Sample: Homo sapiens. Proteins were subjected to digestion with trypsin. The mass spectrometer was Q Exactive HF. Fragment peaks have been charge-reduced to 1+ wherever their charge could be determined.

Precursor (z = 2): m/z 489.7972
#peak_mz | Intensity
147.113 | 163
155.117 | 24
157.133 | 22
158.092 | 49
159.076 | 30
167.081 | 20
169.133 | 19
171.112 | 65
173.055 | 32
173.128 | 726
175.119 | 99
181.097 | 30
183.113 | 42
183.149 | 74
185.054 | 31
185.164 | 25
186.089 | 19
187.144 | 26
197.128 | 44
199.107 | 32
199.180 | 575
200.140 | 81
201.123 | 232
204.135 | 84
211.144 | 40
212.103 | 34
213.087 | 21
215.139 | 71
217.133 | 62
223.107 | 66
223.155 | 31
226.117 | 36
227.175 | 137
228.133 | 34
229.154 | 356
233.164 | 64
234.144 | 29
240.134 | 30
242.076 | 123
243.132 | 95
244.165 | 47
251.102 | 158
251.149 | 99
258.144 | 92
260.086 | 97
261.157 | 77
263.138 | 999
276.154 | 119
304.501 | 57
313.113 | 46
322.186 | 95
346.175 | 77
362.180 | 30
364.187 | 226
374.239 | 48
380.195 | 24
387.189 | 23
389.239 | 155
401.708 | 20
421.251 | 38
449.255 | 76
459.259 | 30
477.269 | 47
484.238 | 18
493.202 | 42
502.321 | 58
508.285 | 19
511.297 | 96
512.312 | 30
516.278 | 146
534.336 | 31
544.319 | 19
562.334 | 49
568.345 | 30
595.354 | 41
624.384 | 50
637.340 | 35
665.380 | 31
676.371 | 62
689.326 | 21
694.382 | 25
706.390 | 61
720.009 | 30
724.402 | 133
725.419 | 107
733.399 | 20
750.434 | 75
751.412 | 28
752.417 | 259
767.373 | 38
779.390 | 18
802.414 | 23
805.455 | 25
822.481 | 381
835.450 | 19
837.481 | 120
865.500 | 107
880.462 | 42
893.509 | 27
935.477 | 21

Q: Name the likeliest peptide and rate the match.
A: ILSYLLEK, probability 90%; alternatively IISYLIEK, probability 5%
These differ only by I and L, which have the same mass.

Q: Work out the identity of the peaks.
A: 147.113 y1, 276.154 y2, 389.239 y3, 502.321 y4, 665.380 y5, 752.417 y6, 865.500 y7, 227.175 b2, 477.269 b4, 258.144 y2-H2O, 459.259 b4-H2O, 199.180 a2, 346.175 int(LSY-H2O), 364.187 int(LSY)

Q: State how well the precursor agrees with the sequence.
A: A theoretical m/z of 489.7971 puts the error at +0.1 ppm.